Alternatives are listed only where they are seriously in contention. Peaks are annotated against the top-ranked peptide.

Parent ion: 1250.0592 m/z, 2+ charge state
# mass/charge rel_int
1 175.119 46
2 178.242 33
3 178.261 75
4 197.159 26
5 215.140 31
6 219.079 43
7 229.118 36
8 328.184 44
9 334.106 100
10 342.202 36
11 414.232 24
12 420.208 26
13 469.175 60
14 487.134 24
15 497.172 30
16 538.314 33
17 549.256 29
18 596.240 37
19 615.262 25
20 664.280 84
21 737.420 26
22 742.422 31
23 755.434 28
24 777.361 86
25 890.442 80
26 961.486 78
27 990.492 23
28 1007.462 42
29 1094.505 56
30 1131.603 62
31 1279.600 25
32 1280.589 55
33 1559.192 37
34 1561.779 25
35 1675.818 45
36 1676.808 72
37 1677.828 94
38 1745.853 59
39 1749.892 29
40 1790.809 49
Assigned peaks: {"219.079": "b2+", "334.106": "b3+", "342.202": "internal-LLD", "420.208": "y4+", "469.175": "a4+", "497.172": "b4+", "549.256": "y5+", "596.240": "b5+", "664.280": "y6+", "777.361": "y7+", "890.442": "y8+", "961.486": "y9+", "1131.603": "y11+", "1790.809": "y17+"}
Suggested sequence: AM(+15.99)DYVLDDNADEGLALLDESDAK
Probability: 99%
Not ruled out: -
Molecular formula: C104H163N25O44S
Precursor mass error: +1.3 ppm
Explained intensity: 43%

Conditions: Conditions of this sample: organism: Saccharomyces cerevisiae. Proteolysis: trypsin. Precursors were fragmented using HCD.